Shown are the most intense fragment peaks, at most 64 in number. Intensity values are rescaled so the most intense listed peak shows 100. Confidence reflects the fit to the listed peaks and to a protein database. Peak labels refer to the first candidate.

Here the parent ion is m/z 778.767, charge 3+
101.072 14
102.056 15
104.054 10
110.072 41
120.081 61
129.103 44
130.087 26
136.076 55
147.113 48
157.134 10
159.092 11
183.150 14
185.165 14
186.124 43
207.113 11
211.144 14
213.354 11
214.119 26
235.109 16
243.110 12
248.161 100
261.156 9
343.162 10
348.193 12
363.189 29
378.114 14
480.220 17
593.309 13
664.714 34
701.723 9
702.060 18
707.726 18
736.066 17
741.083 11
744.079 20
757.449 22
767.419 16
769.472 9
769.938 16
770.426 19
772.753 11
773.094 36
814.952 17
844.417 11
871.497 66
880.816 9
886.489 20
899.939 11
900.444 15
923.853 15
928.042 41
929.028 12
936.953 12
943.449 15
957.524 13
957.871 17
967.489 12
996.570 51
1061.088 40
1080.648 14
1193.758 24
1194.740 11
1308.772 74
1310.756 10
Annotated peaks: 871.497 (y15²⁺) | 996.570 (y17²⁺) | 147.113 (y1) | 129.103 (y1-H2O) | 186.124 (a2) | 110.072 (imm(H)) | 928.042 (y16²⁺) | 1061.088 (y18²⁺) | 773.094 (prec-NH3³⁺) | 664.714 (y17³⁺) | 130.087 (y1-NH3) | 214.119 (b2) | 757.449 (y13²⁺) | 707.726 (y18³⁺) | 814.952 (y14²⁺) | 480.220 (b4) | 102.056 (imm(E)) | 593.309 (b5) | 772.753 (prec-H2O³⁺) | 343.162 (b3)
Ranked matches:
* NVEHIIDSLRDEGIEVRLVK	0.90
Modified residues: none
Elemental formula: C101H172N30O33
Theoretical neutral mass: 2333.2703 Da
Explained intensity: 42%
Bonds covered: 7 of 19
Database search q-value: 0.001
From protein: NAD kinase 2, mitochondrial (Nadk2, Q8C5H8)
Location: 109-128
Measured neutral mass: 2333.279 Da

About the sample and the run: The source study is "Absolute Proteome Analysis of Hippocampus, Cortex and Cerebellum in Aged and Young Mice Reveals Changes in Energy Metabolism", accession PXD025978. Sample origin: Mus musculus. Recorded for this sample: strain: C57BL/10J; extract: SDS lysate, MED FASP LysC and trypsin digest. Protease for the digest: trypsin. Measured on Q Exactive HF (HCD).